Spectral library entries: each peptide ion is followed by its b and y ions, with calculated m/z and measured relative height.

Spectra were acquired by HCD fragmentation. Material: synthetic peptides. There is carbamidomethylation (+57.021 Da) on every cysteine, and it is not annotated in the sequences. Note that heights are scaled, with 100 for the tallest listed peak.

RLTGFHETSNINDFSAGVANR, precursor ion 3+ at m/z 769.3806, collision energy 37
#1 175.119 [30] = y1
#2 270.192 [3] = b2
#3 289.162 [6] = y2
#4 356.698 [73] = b6²⁺
#5 360.199 [16] = y3
#6 371.240 [4] = b3
#7 421.219 [82] = b7²⁺
#8 428.262 [10] = b4
#9 459.267 [9] = y4
#10 471.743 [55] = b8²⁺
#11 515.259 [22] = b9²⁺
#12 516.289 [40] = y5
#13 572.281 [50] = b10²⁺
#14 575.330 [100] = b5
#15 587.326 [39] = y6
#16 628.823 [12] = b11²⁺
#17 674.358 [74] = y7
#18 685.844 [5] = b12²⁺
#19 712.389 [55] = b6
#20 743.358 [13] = b13²⁺
#21 821.426 [74] = y8
#22 841.432 [24] = b7
#23 924.437 [4] = b17²⁺
#24 936.453 [39] = y9
#25 942.479 [5] = b8
#26 1029.511 [5] = b9
#27 1050.496 [67] = y10
#28 1143.554 [18] = b10
#29 1163.580 [12] = y11
#30 1277.623 [7] = y12
#31 1364.655 [8] = y13
#32 1465.703 [5] = y14
#33 1485.708 [3] = b13

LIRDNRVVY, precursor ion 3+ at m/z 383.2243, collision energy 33
#1 182.081 [24] = y1
#2 227.175 [1] = b2
#3 281.150 [2] = y2
#4 306.677 [1] = b5²⁺
#5 380.218 [2] = y3
#6 383.277 [1] = b3
#7 384.727 [100] = b6²⁺
#8 434.262 [19] = b7²⁺
#9 461.249 [12] = y7²⁺
#10 483.796 [4] = b8²⁺
#11 498.303 [9] = b4
#12 517.791 [34] = y8²⁺
#13 536.319 [1] = y4
#14 612.346 [2] = b5
#15 650.362 [3] = y5
#16 765.389 [2] = y6
#17 768.448 [1] = b6
#18 867.516 [1] = b7

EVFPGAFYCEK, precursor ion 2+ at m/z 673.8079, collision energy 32
#1 147.113 [4] = y1
#2 229.118 [57] = b2
#3 276.155 [2] = y2
#4 376.187 [4] = b3
#5 436.186 [16] = y3
#6 486.218 [100] = y8²⁺
#7 559.752 [19] = y9²⁺
#8 599.249 [19] = y4
#9 601.298 [1] = b6
#10 746.318 [19] = y5
#11 817.355 [14] = y6
#12 874.376 [40] = y7
#13 971.429 [97] = y8
#14 1118.498 [14] = y9

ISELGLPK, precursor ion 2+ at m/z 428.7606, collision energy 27
#1 147.113 [2] = y1
#2 201.123 [20] = b2
#3 244.166 [51] = y2
#4 264.181 [1] = y5²⁺
#5 328.703 [1] = y6²⁺
#6 330.166 [5] = b3
#7 357.250 [2] = y3
#8 372.219 [1] = y7²⁺
#9 414.271 [13] = y4
#10 443.250 [1] = b4
#11 500.271 [5] = b5
#12 527.355 [17] = y5
#13 613.356 [1] = b6
#14 656.398 [36] = y6
#15 743.430 [100] = y7

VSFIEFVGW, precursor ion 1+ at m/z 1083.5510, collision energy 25
#1 205.097 [3] = y1
#2 262.119 [14] = y2
#3 334.176 [18] = b3
#4 361.187 [8] = y3
#5 447.260 [20] = b4
#6 508.255 [14] = y4
#7 576.303 [35] = b5
#8 637.298 [8] = y5
#9 723.371 [100] = b6
#10 750.382 [5] = y6
#11 822.440 [42] = b7
#12 879.461 [26] = b8

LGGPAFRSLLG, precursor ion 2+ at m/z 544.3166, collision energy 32
#1 171.113 [18] = b2
#2 189.123 [30] = y2
#3 228.134 [13] = b3
#4 393.716 [4] = b8²⁺
#5 430.753 [49] = y8²⁺
#6 450.259 [7] = b9²⁺
#7 459.264 [7] = y9²⁺
#8 545.341 [17] = y5
#9 692.409 [33] = y6
#10 699.394 [6] = b7
#11 763.446 [35] = y7
#12 786.426 [20] = b8
#13 860.499 [26] = y8
#14 899.510 [59] = b9
#15 917.520 [31] = y9
#16 974.542 [100] = y10

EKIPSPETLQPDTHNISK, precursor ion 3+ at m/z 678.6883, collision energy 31
#1 147.113 [4] = y1
#2 234.145 [9] = y2
#3 258.145 [20] = b2
#4 347.229 [4] = y3
#5 350.193 [3] = y6²⁺
#6 371.229 [70] = b3
#7 441.732 [3] = b8²⁺
#8 456.233 [18] = y8²⁺
#9 461.272 [6] = y4
#10 468.282 [2] = b4
#11 498.274 [1] = b9²⁺
#12 555.314 [2] = b5
#13 598.331 [7] = y5
#14 627.328 [4] = y11²⁺
#15 699.378 [15] = y6
#16 740.376 [36] = y13²⁺
#17 781.409 [3] = b7
#18 783.892 [8] = y14²⁺
#19 787.396 [1] = b14²⁺
#20 814.405 [6] = y7
#21 832.418 [47] = y15²⁺
#22 882.457 [9] = b8
#23 888.960 [9] = y16²⁺
#24 911.458 [100] = y8
#25 995.541 [6] = b9
#26 1039.517 [9] = y9
#27 1123.599 [3] = b10
#28 1152.601 [6] = y10
#29 1253.648 [6] = y11
#30 1382.691 [1] = y12
#31 1479.744 [2] = y13

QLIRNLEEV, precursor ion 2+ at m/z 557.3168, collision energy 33
#1 118.086 [55] = y1
#2 242.150 [14] = b2
#3 247.129 [10] = y2
#4 313.193 [5] = b5²⁺
#5 434.256 [6] = b7²⁺
#6 498.777 [23] = b8²⁺
#7 511.335 [10] = b4
#8 625.378 [12] = b5
#9 738.462 [21] = b6
#10 759.400 [28] = y6
#11 867.505 [100] = b7
#12 872.484 [78] = y7
#13 985.568 [13] = y8
#14 996.547 [45] = b8

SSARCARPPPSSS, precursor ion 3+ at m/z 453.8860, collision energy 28
#1 106.050 [41] = y1
#2 175.071 [11] = b2
#3 193.082 [19] = y2
#4 395.193 [39] = b7²⁺
#5 443.719 [52] = b8²⁺
#6 492.246 [6] = b9²⁺
#7 540.772 [4] = b10²⁺
#8 571.272 [11] = y6
#9 584.288 [100] = b11²⁺
#10 627.804 [68] = b12²⁺

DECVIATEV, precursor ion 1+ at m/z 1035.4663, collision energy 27
#1 245.077 [5] = b2
#2 348.177 [3] = y3
#3 405.107 [45] = b3
#4 419.214 [4] = y4
#5 504.176 [100] = b4
#6 532.298 [21] = y5
#7 617.260 [68] = b5
#8 631.366 [3] = y6
#9 688.297 [56] = b6
#10 789.345 [36] = b7
#11 791.397 [3] = y7
#12 918.387 [20] = b8

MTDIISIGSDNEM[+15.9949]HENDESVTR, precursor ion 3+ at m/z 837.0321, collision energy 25
#1 175.119 [5] = y1
#2 233.095 [7] = b2
#3 348.122 [31] = b3
#4 461.206 [26] = b4
#5 462.267 [5] = y4
#6 574.291 [12] = b5
#7 591.310 [9] = y5
#8 661.323 [4] = b6
#9 738.805 [8] = y12²⁺
#10 839.834 [6] = y14²⁺
#11 868.345 [70] = y15²⁺
#12 924.887 [20] = y16²⁺
#13 959.893 [8] = b17²⁺
#14 968.403 [100] = y17²⁺
#15 1024.945 [52] = y18²⁺
#16 1081.487 [7] = y19²⁺
#17 1139.000 [15] = y20²⁺
#18 1189.524 [4] = y21²⁺

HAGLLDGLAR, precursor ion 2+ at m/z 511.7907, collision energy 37
#1 175.119 [26] = y1
#2 209.103 [92] = b2
#3 246.156 [4] = y2
#4 266.125 [12] = b3
#5 304.164 [1] = b6²⁺
#6 359.240 [1] = y3
#7 379.209 [10] = b4
#8 416.262 [100] = y4
#9 492.293 [2] = b5
#10 531.289 [13] = y5
#11 607.320 [4] = b6
#12 644.373 [18] = y6
#13 664.341 [5] = b7
#14 757.457 [12] = y7
#15 777.425 [2] = b8
#16 814.478 [97] = y8
#17 848.462 [1] = b9
#18 885.515 [86] = y9